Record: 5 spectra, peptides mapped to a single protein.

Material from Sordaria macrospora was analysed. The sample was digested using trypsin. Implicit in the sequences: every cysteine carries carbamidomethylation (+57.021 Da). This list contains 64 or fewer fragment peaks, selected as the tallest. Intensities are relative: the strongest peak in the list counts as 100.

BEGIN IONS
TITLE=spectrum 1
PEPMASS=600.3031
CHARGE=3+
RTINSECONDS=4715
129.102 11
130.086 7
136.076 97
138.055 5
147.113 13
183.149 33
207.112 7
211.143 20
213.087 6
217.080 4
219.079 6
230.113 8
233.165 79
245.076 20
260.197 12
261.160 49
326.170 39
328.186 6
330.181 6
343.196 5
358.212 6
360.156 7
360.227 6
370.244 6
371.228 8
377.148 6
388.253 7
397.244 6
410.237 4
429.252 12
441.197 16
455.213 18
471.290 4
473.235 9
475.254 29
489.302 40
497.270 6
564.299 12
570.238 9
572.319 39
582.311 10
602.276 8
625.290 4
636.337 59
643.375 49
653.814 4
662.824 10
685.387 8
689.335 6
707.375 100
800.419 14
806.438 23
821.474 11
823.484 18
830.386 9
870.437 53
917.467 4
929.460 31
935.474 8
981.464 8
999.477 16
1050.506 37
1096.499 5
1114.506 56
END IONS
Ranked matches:
1. FLVDPIDEYAM(+15.99)TQLK 99%
Identified fragments:
y1-H2O	129.102
y1-NH3	130.086
imm Y	136.076
y1	147.113
internal PI-CO	183.149
internal PI	211.143
internal DP	213.087
internal DE-CO	217.080
internal AM(+15.99)	219.079
internal TQ	230.113
a2	233.165
internal DE	245.076
y2	260.197
b2	261.160
internal DPI	326.170
internal LVD	328.186
internal TQL	343.196
b3	360.227
y3-H2O	370.244
y3-NH3	371.228
internal M(+15.99)TQ	377.148
y3	388.253
internal DPID	441.197
internal PIDE	455.213
y4-H2O	471.290
b4	475.254
y4	489.302
y5	636.337
y6-CH4SO	643.375
y11-H2O++	653.814
y11++	662.824
b6	685.387
y6	707.375
b7	800.419
y7-CH4SO	806.438
y7	870.437
b8	929.460
y8-H2O	981.464
y8	999.477
y9-CH4SO	1050.506
y9-H2O	1096.499
y9	1114.506

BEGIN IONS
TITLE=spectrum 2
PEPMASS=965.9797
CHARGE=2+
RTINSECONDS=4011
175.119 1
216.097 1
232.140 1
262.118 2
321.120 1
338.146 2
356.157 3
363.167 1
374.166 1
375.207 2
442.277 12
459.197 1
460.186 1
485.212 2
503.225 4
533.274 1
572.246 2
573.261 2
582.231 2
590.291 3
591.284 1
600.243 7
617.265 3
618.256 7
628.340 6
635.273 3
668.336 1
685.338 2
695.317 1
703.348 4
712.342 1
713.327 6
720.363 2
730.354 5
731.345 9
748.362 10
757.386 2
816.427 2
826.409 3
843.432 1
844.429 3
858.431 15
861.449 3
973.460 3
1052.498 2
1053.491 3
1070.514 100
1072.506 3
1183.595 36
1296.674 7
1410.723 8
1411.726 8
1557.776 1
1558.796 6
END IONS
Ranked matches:
1. SAGGTFNIIPDTEGEPLGR 99%
Identified fragments:
y1	175.119
b3	216.097
y2	232.140
internal FN	262.118
b5-H2O	356.157
internal TFN	363.167
b5	374.166
y4	442.277
b6-H2O	503.225
b7-H2O	617.265
b7-NH3	618.256
y6	628.340
b7	635.273
a8	720.363
b8-H2O	730.354
b8-NH3	731.345
b8	748.362
y7	757.386
b9-H2O	843.432
b9-NH3	844.429
y8	858.431
b9	861.449
y9	973.460
y10-H2O	1052.498
y10-NH3	1053.491
y10	1070.514
y11	1183.595
y12	1296.674
y13	1410.723
y13 isotope	1411.726
y14	1557.776

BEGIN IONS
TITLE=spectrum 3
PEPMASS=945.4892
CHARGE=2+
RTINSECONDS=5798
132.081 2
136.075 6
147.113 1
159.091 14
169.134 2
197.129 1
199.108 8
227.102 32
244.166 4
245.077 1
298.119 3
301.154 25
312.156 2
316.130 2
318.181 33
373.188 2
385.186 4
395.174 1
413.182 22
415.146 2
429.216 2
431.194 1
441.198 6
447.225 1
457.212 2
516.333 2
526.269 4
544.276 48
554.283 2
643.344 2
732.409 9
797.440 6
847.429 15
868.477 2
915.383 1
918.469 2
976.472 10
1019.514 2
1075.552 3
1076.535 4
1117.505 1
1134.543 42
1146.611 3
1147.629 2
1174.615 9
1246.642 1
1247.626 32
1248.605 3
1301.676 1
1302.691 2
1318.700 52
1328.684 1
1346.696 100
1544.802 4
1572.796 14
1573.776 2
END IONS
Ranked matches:
1. RVFITDDATDLVPEWL 99%
Identified fragments:
imm W	159.091
internal VP-CO	169.134
internal VP	197.129
internal PE-CO	199.108
internal PE	227.102
internal EW-H2O	298.119
internal EW	316.130
y2	318.181
internal PEW-H2O	395.174
internal PEW	413.182
y3-H2O	429.216
y3	447.225
b4	516.333
y4-H2O	526.269
y4	544.276
y5	643.344
b6	732.409
b7	847.429
b8	918.469
b9	1019.514
b10-NH3	1117.505
b10	1134.543
b11	1247.626
a12	1318.700
b12-H2O	1328.684
b12	1346.696
a14	1544.802
b14	1572.796

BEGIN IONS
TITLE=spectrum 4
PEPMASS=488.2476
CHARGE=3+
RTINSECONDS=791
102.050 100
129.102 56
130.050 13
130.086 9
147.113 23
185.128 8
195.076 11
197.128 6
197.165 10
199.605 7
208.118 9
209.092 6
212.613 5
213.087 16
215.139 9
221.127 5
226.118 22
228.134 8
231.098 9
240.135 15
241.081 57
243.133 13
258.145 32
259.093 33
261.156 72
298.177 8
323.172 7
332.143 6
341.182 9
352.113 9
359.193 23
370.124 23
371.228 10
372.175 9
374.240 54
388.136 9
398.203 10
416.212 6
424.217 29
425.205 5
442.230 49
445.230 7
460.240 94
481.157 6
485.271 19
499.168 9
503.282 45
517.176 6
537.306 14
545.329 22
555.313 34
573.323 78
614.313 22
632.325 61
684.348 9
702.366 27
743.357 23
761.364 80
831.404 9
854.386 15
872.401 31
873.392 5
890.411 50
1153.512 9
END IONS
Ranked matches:
1. KETTIEEEELNK 99%
Identified fragments:
y1-H2O	129.102
y1-NH3	130.086
y1	147.113
internal TI-H2O	197.128
internal ET-H2O	213.087
internal TI	215.139
internal LN	228.134
internal ET	231.098
b2-H2O	240.135
internal EE-H2O	241.081
internal IE	243.133
b2	258.145
internal EE	259.093
y2	261.156
internal ETT	332.143
b3-H2O	341.182
b3	359.193
internal EEE-H2O	370.124
internal IEE	372.175
y3	374.240
internal EEE	388.136
b7++	416.212
b4-H2O	442.230
internal ETTI	445.230
b4	460.240
y4-H2O	485.271
y4	503.282
internal EEEE	517.176
a5	545.329
b5-H2O	555.313
b5	573.323
y5-H2O	614.313
y5	632.325
b6	702.366
y6-H2O	743.357
y6	761.364
b7	831.404
y7-H2O	872.401
y7	890.411

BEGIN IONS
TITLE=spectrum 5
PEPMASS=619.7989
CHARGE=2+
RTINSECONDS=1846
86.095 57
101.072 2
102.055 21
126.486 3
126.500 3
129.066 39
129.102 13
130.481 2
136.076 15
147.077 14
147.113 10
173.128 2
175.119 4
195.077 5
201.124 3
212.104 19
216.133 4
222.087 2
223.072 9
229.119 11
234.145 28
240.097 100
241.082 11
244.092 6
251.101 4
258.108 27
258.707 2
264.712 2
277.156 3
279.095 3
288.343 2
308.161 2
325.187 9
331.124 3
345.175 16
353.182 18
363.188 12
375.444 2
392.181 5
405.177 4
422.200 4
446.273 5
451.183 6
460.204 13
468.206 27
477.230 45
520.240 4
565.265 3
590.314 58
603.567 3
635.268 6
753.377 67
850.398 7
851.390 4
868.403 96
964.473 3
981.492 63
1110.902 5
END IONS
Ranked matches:
1. EQLDYLNESK 99%
Identified fragments:
imm L/I	86.095
imm Q	101.072
a1	102.055
y1-H2O	129.102
imm Y	136.076
y1	147.113
internal LD-CO	201.124
y2-H2O	216.133
internal LD	229.119
y2	234.145
b2-H2O	240.097
b2-NH3	241.082
internal NE	244.092
internal DY-CO	251.101
b2	258.108
internal YL	277.156
internal DY	279.095
internal NES	331.124
y3-H2O	345.175
b3-H2O	353.182
y3	363.188
internal LDY	392.181
y4-NH3	460.204
b4-H2O	468.206
y4	477.230
internal QLDY	520.240
y5	590.314
y6	753.377
y7-H2O	850.398
y7	868.403
y8	981.492

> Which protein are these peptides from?
Histidine kinase/HSP90-like ATPase domain-containing protein (SMACR_04445, A0A8S8ZWW4).

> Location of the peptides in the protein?
SAGGTFNIIPDTEGEPLGR (152-170), EQLDYLNESK (181-190), KETTIEEEELNK (260-271), RVFITDDATDLVPEWL (346-361), FLVDPIDEYAMTQLK (499-513).

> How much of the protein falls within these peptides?
Together they cover 72 out of 708 residues (10%).